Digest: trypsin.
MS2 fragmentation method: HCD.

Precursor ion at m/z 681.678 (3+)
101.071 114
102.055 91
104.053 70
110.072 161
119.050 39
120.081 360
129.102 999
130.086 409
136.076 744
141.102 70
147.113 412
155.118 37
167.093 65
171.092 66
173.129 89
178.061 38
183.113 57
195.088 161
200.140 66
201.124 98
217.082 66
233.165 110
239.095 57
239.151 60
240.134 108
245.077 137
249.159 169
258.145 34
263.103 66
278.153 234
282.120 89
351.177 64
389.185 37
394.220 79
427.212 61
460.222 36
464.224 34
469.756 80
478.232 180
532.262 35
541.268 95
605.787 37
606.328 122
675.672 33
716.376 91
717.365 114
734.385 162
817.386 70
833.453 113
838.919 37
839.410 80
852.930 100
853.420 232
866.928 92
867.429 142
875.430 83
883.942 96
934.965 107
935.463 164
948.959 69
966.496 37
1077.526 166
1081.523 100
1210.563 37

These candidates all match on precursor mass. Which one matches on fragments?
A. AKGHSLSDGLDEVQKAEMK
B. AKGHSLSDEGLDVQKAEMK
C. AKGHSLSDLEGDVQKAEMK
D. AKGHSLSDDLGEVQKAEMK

Selected: A, AKGHSLSDGLDEVQKAEMK. Number of matched b and y ions: 17 for A, 11 for B, 11 for C and 13 for D.

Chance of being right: 0.99
Identified fragments:
147.113 → y1
278.153 → y2
478.232 → y4
606.328 → y5
734.385 → y6
833.453 → y7
1077.526 → y9
200.140 → b2
394.220 → b4
853.420 → b9
427.212 → b9^2+
966.496 → b10
1081.523 → b11
541.268 → b11^2+
1210.563 → b12
605.787 → b12^2+
948.959 → b18^2+
129.102 → y1-H2O
130.086 → y1-NH3
389.185 → y3-H2O
460.222 → y4-H2O
716.376 → y6-H2O
717.365 → y6-NH3
183.113 → b2-NH3
239.151 → b3-H2O
240.134 → b3-NH3
120.081 → b3-H2O^2+
464.224 → b5-NH3
532.262 → b11-H2O^2+
675.672 → parent-H2O^3+
167.093 → internal-GH-CO
173.129 → internal-SL-CO
195.088 → internal-GH
201.124 → internal-SL
217.082 → internal-DE-CO
245.077 → internal-DE
282.120 → internal-GHS
101.071 → immonium Q
102.055 → immonium E
104.053 → immonium M
110.072 → immonium H